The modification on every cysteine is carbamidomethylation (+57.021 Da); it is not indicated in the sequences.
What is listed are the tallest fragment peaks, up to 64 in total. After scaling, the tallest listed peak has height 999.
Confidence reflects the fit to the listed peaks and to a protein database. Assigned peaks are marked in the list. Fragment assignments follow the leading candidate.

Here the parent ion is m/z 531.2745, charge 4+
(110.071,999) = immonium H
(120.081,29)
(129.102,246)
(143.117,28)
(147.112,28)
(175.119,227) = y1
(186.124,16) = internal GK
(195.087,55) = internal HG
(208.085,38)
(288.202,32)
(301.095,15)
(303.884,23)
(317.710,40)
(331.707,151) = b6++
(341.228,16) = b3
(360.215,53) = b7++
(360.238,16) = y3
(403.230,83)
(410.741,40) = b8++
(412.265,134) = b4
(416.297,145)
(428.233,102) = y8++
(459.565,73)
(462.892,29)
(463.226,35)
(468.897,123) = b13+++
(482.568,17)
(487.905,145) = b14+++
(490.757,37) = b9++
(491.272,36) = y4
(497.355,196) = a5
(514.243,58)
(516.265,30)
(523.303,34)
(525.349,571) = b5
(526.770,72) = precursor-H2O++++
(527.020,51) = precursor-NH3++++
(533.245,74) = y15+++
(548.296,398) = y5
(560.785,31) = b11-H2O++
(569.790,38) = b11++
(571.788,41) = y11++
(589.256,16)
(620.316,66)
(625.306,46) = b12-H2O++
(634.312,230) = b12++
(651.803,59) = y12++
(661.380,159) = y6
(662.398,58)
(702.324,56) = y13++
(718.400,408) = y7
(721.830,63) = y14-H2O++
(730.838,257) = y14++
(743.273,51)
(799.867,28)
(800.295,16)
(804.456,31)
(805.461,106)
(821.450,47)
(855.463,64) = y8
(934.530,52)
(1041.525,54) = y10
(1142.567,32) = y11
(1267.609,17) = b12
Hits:
- RALALHGTCTGEHGIGMGKR (0.99)
PTMs: only the fixed ones; Chemical formula: C87H148N32O26S2; Calculated mass: 2121.0684 Da; Precursor error: +0.2 ppm; Explained intensity: 78%; Bond coverage: 16 of 19; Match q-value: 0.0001; Protein: Probable D-lactate dehydrogenase, mitochondrial (LDHD, Q86WU2); Residues: 454-473; Protein's organism: Homo sapiens; Measured neutral mass: 2121.069 Da; Order not shown by the fragments: R1-L3, G18-K19

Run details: The sample was obtained from Homo sapiens. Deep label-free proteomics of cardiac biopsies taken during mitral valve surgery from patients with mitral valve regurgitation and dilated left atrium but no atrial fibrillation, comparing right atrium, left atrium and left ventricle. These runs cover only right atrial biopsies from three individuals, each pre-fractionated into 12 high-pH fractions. Sample details: material: right atrium biopsy; clinical group: mitral valve regurgitation; fraction: 12. Protein cleavage by trypsin. Instrument used: Q Exactive. Fragmentation used: HCD.